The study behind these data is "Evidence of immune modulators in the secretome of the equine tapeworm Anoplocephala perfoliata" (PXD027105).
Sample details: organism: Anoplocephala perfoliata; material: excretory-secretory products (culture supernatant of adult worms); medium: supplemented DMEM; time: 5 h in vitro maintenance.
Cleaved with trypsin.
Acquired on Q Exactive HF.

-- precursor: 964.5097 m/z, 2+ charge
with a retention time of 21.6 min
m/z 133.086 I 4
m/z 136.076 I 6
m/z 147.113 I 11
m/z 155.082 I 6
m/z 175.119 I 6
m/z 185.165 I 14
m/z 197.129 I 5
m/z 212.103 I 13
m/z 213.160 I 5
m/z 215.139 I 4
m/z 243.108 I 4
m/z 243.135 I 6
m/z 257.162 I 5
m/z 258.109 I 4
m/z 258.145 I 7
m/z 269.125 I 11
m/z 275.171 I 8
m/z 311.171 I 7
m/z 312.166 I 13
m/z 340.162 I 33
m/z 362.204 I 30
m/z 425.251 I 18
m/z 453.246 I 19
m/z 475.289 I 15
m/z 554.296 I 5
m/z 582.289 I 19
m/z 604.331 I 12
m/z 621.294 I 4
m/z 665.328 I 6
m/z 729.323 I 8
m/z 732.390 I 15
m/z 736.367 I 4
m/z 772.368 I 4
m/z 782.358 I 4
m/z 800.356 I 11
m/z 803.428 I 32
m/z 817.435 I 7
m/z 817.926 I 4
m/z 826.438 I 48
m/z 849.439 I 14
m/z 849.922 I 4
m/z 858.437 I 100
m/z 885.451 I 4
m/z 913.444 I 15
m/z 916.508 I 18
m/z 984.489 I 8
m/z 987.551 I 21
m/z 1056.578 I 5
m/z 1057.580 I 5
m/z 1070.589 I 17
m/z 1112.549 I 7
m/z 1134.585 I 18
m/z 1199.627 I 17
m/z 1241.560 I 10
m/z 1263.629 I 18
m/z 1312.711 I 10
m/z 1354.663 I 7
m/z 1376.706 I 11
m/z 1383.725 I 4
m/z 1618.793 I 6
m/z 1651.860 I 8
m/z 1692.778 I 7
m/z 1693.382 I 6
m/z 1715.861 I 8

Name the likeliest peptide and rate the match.
LVPGGGALEM[+15.9949]ALAQELSQK
Probability correct: 99%
Other contenders: nothing close

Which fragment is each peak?
147.113 [y1], 275.171 [y2], 362.204 [y3], 475.289 [y4], 604.331 [y5], 732.390 [y6], 803.428 [y7], 916.508 [y8], 987.551 [y9], 1134.585 [y10], 1263.629 [y11], 1376.706 [y12], 1715.861 [y17], 858.437 [y17^2+], 213.160 [b2], 257.162 [y2-H2O], 258.145 [y2-NH3], 1070.589 [y10-CH4SO], 1199.627 [y11-CH4SO], 1312.711 [y12-CH4SO], 1651.860 [y17-CH4SO], 826.438 [y17-CH4SO^2+], 849.439 [y17-H2O^2+], 849.922 [y17-NH3^2+], 185.165 [a2], 155.082 [internal PG], 197.129 [internal VP], 212.103 [internal PGG], 215.139 [internal LE-CO], 243.108 [internal GGGA], 243.135 [internal LE], 258.109 [internal QE], 269.125 [internal PGGG], 311.171 [internal VPGG], 340.162 [internal PGGGA], 453.246 [internal PGGGAL]

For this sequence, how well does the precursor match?
The calculated m/z is 964.5115, so the error is -1.9 ppm.

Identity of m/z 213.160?
m/z: 213.160 | Ion: b2 | Description: the first 2 residues (LV), charge 1+

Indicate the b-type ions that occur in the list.
b2.